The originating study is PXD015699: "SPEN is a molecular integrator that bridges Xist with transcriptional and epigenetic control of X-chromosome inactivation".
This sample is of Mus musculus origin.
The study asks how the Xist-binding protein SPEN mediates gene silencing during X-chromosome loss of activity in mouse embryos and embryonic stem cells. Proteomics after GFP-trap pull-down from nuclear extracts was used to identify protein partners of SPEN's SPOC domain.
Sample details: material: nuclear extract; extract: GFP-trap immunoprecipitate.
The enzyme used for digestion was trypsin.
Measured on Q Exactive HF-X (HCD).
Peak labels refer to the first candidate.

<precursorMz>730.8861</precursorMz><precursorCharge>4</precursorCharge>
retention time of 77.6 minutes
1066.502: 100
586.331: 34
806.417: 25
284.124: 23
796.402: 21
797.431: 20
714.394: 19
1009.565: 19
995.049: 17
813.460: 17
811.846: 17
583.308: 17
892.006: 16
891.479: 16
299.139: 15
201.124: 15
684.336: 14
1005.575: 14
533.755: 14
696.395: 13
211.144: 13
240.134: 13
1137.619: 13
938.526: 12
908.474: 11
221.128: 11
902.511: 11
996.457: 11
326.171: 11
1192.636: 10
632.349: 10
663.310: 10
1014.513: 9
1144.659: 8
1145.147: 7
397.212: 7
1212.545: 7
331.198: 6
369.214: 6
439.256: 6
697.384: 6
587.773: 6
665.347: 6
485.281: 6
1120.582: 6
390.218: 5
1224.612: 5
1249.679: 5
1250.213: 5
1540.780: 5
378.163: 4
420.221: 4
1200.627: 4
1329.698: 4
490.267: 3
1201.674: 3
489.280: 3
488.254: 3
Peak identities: 240.134 b2-H2O; 390.218 b7-H2O(2+); 583.308 b5; 665.347 y12(2+); 696.395 b6; 797.431 b7; 806.417 y15(2+); 891.479 y17(2+); 1192.636 y11; 1329.698 y12; 1540.780 y14
Leading candidate: KEPDILTVENGIAPNHGLTFPLNSCLK, good, 90%
Mass error: -0.4 ppm
Explained intensity: 18%
Backbone bonds with an ion: 8 of 26
Protein match: RNA-binding region-containing protein 3 (Rnpc3, Q3UZ01)
Taxon: Mus musculus
Measured neutral mass: 2919.515 Da